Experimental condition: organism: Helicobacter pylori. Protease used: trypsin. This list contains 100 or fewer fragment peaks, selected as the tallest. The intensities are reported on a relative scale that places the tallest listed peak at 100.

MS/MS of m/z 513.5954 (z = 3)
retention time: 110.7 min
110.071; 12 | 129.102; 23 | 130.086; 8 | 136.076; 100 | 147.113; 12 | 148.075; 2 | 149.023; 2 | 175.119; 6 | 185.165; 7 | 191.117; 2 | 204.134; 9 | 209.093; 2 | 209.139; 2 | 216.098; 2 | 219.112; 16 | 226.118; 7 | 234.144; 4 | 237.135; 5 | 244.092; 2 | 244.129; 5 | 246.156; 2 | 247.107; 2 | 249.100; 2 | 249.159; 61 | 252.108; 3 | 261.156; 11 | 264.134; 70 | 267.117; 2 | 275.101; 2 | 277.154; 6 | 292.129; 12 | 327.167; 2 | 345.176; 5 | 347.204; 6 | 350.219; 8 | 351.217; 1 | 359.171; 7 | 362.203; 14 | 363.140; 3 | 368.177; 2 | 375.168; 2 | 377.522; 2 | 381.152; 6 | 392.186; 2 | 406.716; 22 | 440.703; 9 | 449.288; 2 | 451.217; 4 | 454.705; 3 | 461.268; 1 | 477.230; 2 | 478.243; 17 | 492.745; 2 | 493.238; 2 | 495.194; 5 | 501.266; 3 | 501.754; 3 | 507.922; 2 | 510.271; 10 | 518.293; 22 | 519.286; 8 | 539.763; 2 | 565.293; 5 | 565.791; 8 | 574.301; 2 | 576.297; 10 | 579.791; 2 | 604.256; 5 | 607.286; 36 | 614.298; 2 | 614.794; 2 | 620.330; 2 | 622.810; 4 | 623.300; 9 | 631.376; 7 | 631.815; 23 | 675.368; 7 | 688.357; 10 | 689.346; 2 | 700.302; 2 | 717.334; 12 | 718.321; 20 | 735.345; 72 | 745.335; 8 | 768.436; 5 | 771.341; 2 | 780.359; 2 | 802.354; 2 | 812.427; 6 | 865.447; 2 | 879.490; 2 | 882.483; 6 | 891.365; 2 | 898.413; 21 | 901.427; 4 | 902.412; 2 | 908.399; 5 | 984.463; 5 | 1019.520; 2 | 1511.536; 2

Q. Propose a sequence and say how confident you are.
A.
- YIDQHNHIGVTNK - near certain, 99%

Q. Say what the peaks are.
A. 136.076 is Y immonium, 249.159 is a2, 631.815 is y11++, 129.102 is y1-H2O, 518.293 is y5, 362.203 is y3, 110.071 is H immonium, 147.113 is y1, 261.156 is y2, 510.271 is y9++, 688.357 is y12++, 623.300 is y11-NH3++, 130.086 is y1-NH3, 565.791 is y10-NH3++, 631.376 is y6, 882.483 is y8, 277.154 is b2, 381.152 is internal DQH, 565.293 is y10-H2O++, 908.399 is b7, 244.129 is y2-NH3, 495.194 is internal DQHN, 768.436 is y7, 345.176 is y3-NH3, 622.810 is y11-H2O++, 501.754 is y9-NH3++, 252.108 is internal HN, 454.705 is b7++, 501.266 is y5-NH3, 216.098 is internal TN, 574.301 is y10++, 771.341 is b6, 865.447 is y8-NH3, 507.922 is p-NH3+++, 392.186 is b3, 891.365 is b7-NH3, 244.092 is internal DQ, 461.268 is y4

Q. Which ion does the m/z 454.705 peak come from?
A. The peak at m/z 454.705 is b7++: the first 7 residues (YIDQHNH), charge 2+.

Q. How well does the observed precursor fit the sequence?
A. Theoretical m/z 513.5952; mass error +0.4 ppm.